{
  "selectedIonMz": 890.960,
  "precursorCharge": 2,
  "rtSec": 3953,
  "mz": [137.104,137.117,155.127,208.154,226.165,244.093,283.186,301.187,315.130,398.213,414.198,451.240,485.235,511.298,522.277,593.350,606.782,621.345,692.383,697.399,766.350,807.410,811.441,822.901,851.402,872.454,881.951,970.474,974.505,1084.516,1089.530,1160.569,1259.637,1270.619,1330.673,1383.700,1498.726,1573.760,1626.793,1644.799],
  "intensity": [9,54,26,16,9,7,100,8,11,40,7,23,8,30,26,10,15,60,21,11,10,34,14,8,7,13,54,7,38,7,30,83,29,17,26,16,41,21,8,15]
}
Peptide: K[+8.0142]AGGEAVADYNSVIDGAK[+8.0142]
Est. probability: 0.99
Could also be: n/a
Elemental formula: C63[13C]12H121N17[15N]4O28; Monoisotopic mass: 1779.8974 Da; Intensity explained: 92%; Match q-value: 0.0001; Protein match: Peroxisomal multifunctional enzyme type 2 (Mfe2, Q9VXJ0); Position in protein: 67-84; Taxon: Drosophila melanogaster
Fragment ions:
155.127	y1
226.165	y2
283.186	y3
398.213	y4
511.298	y5
697.399	y7
811.441	y8
974.505	y9
1089.530	y10
1160.569	y11
1259.637	y12
1330.673	y13
1573.760	y16
1644.799	y17
822.901	y17^2
208.154	b2
451.240	b5
522.277	b6
621.345	b7
692.383	b8
807.410	b9
970.474	b10
1084.516	b11
1270.619	b13
1383.700	b14
1498.726	b15
1626.793	b17
137.117	y1-18
593.350	a7
881.951	parent-18^2
244.093	internal GGE
315.130	internal AGGE

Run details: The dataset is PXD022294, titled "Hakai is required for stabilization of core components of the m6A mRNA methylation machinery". Sample organism: Drosophila melanogaster. Sample details: strain: S2R+; material: cells; silac mix: Hakai knockdown (heavy) vs lacZ control knockdown (light), forward. Digestion of the proteins employed trypsin. Instrument used: Q Exactive Plus. Fragmentation used: HCD.